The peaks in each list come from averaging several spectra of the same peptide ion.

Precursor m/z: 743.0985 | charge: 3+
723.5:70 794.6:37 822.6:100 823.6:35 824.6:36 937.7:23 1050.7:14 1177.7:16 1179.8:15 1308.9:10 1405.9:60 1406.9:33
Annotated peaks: 824.6 y7 | 937.7 y8 | 1050.7 y9 | 1179.8 y10 | 1308.9 y11 | 1405.9 y12 | 723.5 b7 | 822.6 b8 | 1177.7 b11 | 794.6 a8 | 823.6 b8 iso1 | 1406.9 y12 iso1
Putative peptide: RAAVDPIVPEELLDPLKPVR, probability 90%
Mods: none
Molecular formula: C101H171N27O29
Calculated monoisotopic mass: 2226.2736 Da
Share of listed intensity explained: 100%
Residues the ladder does not order: R1-I7, D14-R20

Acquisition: This sample is of Zea mays origin. Fragmentation technique: HCD. The fragment scans are low resolution (about ±0.5 m/z).